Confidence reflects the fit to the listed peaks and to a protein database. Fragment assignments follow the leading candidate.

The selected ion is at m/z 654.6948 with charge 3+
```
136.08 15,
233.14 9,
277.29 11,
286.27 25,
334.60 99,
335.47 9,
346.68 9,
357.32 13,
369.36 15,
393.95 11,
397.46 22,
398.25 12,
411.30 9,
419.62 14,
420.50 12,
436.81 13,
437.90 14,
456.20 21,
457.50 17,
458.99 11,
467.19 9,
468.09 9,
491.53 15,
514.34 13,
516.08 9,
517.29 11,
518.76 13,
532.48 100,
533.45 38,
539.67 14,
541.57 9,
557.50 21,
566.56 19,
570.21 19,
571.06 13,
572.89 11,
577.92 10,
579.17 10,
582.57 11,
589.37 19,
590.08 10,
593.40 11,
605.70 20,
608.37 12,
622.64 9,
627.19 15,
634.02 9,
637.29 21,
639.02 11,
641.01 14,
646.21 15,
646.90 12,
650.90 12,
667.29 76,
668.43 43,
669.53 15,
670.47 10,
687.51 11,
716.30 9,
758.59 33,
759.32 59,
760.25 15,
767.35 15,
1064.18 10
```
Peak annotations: {"570.21": "y5", "667.29": "y6", "334.60": "y6^2+", "532.48": "y10^2+", "456.20": "b5", "767.35": "b8-H2O", "639.02": "b13-H2O^2+", "687.51": "b14-H2O^2+", "668.43": "y6 13C"}
Assignment: ADVAVESLIPGLEPPVAQR selected as M+1 (low) / ADVAVESLIPGLEPPVAQ[+0.9840]R (very low)
The extra dalton could be deamidation or an isotope peak.
Precursor neutral mass: 1961.063 Da (M+1 peak)

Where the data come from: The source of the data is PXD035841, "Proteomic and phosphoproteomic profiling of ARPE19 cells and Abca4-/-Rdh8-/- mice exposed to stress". Species listed for the study: Homo sapiens and Mus musculus. Experimental condition: genotype: Abca4-/-Rdh8-/- double knockout; material: retina. Proteins were cut into peptides with trypsin. Data were collected with HCD fragmentation on Orbitrap Fusion Lumos. Low-resolution MS/MS; allow 0.5 m/z on fragment masses.